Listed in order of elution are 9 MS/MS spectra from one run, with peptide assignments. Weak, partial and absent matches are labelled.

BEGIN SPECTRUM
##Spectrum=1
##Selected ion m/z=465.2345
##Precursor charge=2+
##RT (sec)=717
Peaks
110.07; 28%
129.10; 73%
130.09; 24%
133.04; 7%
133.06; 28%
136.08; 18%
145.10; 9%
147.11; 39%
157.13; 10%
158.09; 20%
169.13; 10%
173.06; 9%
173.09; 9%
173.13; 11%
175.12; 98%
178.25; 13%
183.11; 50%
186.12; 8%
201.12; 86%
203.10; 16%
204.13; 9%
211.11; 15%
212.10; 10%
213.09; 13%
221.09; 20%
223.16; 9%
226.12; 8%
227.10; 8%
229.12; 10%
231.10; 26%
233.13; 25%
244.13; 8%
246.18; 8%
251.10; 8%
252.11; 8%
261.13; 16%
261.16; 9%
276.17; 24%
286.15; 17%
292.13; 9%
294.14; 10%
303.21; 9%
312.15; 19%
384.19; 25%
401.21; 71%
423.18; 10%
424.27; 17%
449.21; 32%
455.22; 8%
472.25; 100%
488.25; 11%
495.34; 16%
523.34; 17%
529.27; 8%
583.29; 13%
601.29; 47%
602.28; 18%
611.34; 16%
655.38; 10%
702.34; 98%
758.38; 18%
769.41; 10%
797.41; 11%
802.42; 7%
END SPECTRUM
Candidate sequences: unknown

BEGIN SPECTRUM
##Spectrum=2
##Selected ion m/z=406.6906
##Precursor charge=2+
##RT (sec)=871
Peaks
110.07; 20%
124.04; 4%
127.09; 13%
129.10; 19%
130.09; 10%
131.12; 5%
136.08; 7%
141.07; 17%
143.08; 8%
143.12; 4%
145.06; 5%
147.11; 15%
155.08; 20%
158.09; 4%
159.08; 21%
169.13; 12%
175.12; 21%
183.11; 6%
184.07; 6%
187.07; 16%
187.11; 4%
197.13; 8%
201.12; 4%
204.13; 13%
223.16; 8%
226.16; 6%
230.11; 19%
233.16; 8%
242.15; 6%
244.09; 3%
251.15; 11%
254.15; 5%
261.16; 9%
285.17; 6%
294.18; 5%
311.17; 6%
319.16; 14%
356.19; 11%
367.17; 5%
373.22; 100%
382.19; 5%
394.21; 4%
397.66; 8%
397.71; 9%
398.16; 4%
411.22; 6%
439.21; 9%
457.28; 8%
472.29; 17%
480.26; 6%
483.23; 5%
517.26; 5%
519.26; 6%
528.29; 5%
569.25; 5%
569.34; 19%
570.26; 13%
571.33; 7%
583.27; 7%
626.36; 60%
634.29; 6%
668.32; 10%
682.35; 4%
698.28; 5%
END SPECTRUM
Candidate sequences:
  GSGMIHPN (60%)
  something unlisted (40%)
Labelled peaks:
110.07: immonium H
230.11: y2
668.32: y6
583.27: b6
184.07: b3-18
480.26: y4
145.06: b2
367.17: y3

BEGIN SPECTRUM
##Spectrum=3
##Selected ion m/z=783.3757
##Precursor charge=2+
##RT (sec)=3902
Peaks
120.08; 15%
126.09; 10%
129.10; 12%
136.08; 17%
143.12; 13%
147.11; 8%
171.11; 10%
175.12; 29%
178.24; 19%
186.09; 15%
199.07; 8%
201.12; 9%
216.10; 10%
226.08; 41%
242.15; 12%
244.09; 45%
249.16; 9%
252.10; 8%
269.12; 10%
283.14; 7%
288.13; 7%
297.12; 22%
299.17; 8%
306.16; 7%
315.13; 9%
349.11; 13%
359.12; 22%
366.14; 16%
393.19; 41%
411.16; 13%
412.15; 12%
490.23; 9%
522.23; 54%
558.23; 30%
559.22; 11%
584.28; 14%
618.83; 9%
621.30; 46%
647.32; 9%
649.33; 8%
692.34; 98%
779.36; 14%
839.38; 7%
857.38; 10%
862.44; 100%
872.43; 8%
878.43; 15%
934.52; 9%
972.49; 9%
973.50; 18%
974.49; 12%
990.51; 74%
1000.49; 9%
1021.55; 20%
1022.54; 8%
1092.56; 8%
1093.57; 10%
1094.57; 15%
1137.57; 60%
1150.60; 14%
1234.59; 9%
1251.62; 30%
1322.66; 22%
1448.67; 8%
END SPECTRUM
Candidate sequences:
  ENANFQK(+42.01)AVESMR (90%)
Labelled peaks:
862.44: y7
692.34: y6
990.51: y8
1137.57: y9
522.23: y4
621.30: y5
244.09: b2
226.08: b2-18
393.19: y3
1251.62: y10
558.23: b5-18
175.12: y1
1322.66: y11
297.12: b3-18
186.09: internal NA
120.08: immonium F
411.16: b4-18
143.12: immonium K(ac)
242.15: internal K(+42.01)A
412.15: b4-17
216.10: a2
126.09: immonium K(ac)-17
857.38: b7-17
171.11: internal AV
315.13: b3
972.49: y8-18
1234.59: y10-17
299.17: internal QK(+42.01)
306.16: y2

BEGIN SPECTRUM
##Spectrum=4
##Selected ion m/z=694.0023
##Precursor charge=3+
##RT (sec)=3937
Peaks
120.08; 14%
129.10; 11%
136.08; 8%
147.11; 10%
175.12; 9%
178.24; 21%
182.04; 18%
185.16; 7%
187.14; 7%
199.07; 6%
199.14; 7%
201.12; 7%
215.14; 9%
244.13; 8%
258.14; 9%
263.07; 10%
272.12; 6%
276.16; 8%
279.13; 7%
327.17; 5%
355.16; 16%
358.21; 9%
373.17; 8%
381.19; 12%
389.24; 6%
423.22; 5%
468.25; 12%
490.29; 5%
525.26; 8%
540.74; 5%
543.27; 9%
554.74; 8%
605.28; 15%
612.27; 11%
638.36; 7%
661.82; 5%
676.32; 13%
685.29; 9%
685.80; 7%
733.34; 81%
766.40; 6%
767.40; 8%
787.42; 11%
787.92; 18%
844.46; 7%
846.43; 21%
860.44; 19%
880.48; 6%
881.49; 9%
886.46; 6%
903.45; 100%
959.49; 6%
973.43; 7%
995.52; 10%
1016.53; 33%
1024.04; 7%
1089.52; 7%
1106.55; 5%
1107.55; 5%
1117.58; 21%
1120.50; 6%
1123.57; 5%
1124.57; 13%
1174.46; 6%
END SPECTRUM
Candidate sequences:
  AKEAEEAGADFVGAEDLVEK at M+2 (60%)
  something unlisted (40%)
Labelled peaks:
860.44: y8
120.08: immonium F
129.10: y1-18
147.11: y1
258.14: y2-18
276.16: y2
959.49: y9

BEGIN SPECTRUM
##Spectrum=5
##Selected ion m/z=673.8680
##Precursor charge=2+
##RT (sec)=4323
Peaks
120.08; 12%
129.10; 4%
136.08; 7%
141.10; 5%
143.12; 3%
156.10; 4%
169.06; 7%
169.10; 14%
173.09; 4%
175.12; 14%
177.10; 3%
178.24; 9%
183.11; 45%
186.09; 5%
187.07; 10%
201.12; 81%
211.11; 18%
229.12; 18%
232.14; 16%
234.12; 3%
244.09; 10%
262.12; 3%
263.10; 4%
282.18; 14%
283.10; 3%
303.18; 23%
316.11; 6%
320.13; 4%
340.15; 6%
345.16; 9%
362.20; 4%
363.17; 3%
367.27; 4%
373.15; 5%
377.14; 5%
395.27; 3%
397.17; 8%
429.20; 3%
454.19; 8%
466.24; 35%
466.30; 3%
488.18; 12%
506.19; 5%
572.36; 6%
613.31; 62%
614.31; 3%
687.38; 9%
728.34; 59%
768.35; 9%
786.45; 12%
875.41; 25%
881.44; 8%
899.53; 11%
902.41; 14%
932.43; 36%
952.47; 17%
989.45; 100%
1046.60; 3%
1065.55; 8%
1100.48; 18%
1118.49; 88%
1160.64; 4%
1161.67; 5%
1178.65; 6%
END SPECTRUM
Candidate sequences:
  PALIAIYQDASGK (80%)
  something unlisted (20%)
Labelled peaks:
952.47: y9
282.18: b3
169.10: b2
768.35: y7
881.44: y8
1065.55: y10
136.08: immonium Y
1178.65: y11
141.10: a2
129.10: y1-18
367.27: a4
1160.64: y11-18
362.20: y4
466.30: b5
395.27: b4

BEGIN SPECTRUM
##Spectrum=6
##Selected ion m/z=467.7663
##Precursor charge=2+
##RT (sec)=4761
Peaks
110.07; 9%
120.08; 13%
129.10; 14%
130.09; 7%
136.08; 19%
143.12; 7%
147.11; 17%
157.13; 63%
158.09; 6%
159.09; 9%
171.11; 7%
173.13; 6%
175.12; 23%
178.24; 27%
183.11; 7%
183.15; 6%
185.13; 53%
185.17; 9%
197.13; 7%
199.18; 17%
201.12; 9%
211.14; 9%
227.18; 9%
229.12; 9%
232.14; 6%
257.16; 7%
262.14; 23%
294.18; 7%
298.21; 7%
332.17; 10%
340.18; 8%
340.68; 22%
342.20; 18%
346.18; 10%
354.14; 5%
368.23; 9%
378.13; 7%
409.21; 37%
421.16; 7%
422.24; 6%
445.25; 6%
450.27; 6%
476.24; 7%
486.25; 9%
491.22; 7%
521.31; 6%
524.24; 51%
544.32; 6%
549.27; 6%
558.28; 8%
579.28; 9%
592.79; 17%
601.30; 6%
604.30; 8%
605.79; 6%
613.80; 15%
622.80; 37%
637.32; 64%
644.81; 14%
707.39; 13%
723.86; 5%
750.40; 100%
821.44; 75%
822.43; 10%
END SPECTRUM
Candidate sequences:
  LALLDFDK (99%)
Species: Moorella thermoacetica
Labelled peaks:
750.40: y6
821.44: y7
637.32: y5
157.13: a2
185.13: b2
524.24: y4
409.21: y3
262.14: y2
342.20: internal LLD
147.11: y1
199.18: internal LL-28
129.10: y1-18
120.08: immonium F
229.12: internal LD
227.18: internal LL
201.12: internal LD-28
491.22: internal LDFD
130.09: y1-17
378.13: internal DFD
298.21: b3

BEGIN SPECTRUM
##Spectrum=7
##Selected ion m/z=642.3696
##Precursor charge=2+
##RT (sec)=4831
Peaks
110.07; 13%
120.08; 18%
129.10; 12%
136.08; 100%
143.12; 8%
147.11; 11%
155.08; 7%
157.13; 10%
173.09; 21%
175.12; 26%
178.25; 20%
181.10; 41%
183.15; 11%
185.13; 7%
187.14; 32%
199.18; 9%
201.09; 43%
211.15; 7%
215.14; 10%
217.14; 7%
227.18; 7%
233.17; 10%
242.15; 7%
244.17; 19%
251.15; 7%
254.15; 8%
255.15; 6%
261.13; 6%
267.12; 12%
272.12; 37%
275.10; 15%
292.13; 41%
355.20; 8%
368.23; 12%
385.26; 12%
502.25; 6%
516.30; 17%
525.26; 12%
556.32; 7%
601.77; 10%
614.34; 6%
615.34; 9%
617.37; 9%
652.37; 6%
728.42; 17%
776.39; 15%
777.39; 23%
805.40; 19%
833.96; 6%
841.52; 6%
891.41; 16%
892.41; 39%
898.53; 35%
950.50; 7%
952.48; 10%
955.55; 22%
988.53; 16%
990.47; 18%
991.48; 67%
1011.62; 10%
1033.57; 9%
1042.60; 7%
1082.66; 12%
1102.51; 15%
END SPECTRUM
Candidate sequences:
  AEALGILLEEPK at M+1 (99%)
Labelled peaks:
201.09: b2
272.12: b3
898.53: y8
173.09: a2
244.17: y2
728.42: y6
129.10: y1-18
1082.66: y10
147.11: y1
1011.62: y9
615.34: y5
355.20: y3-18
242.15: internal ALG
502.25: y4

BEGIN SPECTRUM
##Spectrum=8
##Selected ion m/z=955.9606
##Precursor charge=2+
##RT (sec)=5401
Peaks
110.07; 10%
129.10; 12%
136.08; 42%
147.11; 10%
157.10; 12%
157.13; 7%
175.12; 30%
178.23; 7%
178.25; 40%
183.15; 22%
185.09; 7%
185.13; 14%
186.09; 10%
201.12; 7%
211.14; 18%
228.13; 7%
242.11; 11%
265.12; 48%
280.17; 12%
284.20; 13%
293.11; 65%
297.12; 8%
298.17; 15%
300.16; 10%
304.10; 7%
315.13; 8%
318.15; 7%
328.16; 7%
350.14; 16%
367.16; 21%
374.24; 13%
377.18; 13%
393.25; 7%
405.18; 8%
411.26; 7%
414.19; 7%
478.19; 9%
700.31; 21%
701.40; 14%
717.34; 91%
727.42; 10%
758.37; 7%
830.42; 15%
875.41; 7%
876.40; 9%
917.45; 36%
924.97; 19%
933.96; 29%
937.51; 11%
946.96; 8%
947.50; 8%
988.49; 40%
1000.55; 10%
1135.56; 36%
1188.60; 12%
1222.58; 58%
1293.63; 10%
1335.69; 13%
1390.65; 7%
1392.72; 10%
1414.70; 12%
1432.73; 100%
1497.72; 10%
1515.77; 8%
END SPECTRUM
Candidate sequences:
  YEGQPLSFASLPGMQER at M+1 (99%)
Labelled peaks:
1432.73: y13
717.34: y6
293.11: b2
1222.58: y11
265.12: a2
136.08: immonium Y
988.49: y9
1135.56: y10
917.45: y8
175.12: y1
183.15: internal PL-28
700.31: y6-17
211.14: internal PL
350.14: b3
830.42: y7
298.17: internal PLS
1335.69: y12
280.17: internal PLS-18
186.09: internal GQ
478.19: b4
297.12: internal EGQ-18
315.13: internal EGQ
201.12: internal LS

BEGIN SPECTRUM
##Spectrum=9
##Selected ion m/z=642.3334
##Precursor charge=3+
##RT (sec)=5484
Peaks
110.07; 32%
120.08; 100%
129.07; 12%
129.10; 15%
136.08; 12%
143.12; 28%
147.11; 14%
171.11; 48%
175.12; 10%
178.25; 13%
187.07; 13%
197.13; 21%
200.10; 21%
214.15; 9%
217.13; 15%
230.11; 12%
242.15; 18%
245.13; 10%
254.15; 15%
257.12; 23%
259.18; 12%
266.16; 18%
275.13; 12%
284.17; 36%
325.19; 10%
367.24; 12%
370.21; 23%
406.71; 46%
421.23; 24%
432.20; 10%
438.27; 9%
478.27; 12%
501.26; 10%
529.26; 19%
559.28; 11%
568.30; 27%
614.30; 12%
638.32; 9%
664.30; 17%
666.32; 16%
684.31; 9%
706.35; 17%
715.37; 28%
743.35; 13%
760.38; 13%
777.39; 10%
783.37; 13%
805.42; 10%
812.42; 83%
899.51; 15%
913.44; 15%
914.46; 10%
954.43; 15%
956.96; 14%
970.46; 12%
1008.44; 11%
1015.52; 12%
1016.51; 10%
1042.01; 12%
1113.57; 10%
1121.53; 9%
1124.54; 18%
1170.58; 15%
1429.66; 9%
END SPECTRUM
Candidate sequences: no peptide assigned

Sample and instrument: Sampled organism(s): Moorella thermoacetica ATCC 39073. Proteomics of the Moorella thermoacetica-CdS photosynthetic biohybrid system, aiming to clarify electron transport, CO2 fixation and energy production. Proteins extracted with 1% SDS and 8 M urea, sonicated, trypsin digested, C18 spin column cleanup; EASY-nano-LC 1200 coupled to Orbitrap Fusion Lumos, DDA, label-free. The sample: strain: ATCC 39073. Cleaved with trypsin. Setup: Orbitrap Fusion Lumos, HCD.